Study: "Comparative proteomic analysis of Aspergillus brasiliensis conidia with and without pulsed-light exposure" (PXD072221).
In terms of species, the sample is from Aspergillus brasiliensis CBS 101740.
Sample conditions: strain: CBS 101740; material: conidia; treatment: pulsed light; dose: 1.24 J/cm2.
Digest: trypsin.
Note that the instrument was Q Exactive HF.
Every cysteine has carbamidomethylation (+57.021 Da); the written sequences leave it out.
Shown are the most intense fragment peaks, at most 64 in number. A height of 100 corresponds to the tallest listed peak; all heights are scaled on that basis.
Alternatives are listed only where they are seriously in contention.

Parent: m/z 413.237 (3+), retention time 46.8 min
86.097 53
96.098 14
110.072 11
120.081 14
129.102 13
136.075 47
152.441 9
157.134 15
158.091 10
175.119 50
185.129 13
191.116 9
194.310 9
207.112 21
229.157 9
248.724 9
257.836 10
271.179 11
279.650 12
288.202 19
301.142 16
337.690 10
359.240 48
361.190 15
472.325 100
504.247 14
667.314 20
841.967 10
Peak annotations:
m/z 175.119: y1
m/z 288.202: y2
m/z 359.240: y3
m/z 472.325: y4
m/z 504.247: b4
m/z 667.314: b5
m/z 158.091: y1-NH3
m/z 271.179: y2-NH3
m/z 157.134: int LA-CO
m/z 185.129: int LA
m/z 86.097: immonium L/I
m/z 136.075: immonium Y
Candidates, best first: {"M[Oxidation]KLDYVLALR": "99%"}
Modifications: oxidation on M1
Chemical formula: C56H96N14O15S
Backbone bonds with an ion: 6 of 9
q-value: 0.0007
Protein: Uncharacterized protein (ASPBRDRAFT_37783, A0A1L9UUU8)
Residues: 91-100
Species: Aspergillus brasiliensis
Precursor neutral mass: 1236.689 Da